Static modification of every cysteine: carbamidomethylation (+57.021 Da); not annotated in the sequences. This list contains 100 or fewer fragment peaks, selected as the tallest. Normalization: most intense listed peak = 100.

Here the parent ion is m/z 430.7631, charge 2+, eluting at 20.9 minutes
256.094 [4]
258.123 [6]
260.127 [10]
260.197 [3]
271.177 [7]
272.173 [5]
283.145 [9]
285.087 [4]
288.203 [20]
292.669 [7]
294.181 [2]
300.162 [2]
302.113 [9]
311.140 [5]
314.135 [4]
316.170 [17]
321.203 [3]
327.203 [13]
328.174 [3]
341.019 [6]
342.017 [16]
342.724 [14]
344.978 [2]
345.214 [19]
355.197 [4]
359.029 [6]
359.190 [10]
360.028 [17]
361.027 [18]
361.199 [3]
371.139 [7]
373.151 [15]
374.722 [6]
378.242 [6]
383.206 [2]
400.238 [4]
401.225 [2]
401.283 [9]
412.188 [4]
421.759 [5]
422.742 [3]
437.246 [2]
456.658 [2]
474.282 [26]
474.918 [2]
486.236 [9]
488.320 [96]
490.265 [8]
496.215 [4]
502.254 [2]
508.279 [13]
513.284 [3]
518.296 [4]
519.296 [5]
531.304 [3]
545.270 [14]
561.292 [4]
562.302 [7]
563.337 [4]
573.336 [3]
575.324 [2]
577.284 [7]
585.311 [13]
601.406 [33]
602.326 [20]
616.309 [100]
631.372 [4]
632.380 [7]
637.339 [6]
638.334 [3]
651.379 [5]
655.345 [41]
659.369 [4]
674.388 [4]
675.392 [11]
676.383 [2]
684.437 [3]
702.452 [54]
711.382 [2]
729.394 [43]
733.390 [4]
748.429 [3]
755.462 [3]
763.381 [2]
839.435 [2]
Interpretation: SATISLLR, high, 99%
Mods: none | Calculated monoisotopic mass: 859.5127 Da | Mass error: -1.2 ppm | Intensity explained: 28% | Backbone bonds with an ion: 4 of 7 | Neutral mass: 859.512 Da | Stretches of unproven order: S1-A2, S5-L6, L7-R8
Annotated peaks: 260.127 b3 | 271.177 y2-NH3 | 288.203 y2 | 342.724 y6-H2O++ | 355.197 b4-H2O | 378.242 y7-H2O++ | 421.759 parent-H2O++ | 488.320 y4 | 601.406 y5 | 684.437 y6-H2O | 702.452 y6
Probably mixed in: MLAWDPK [z=2] - 316.170 b3 | 359.190 y3 | 545.270 y4 | 616.309 y5 | 729.394 y6

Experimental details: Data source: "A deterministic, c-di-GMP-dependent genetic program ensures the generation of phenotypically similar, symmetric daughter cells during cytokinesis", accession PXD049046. The sample was sourced from Myxococcus xanthus. Conditions of this sample: material: cells; treatment: biotin 100 µM and cephalexin 35 µg/ml; time: 4 h; medium: 1% CTT liquid medium; extract: streptavidin enrichment of biotinylated proteins, on-bead tryptic digest. Protease: trypsin. The measurements used Orbitrap Exploris 480 as the mass spectrometer and HCD for fragmentation.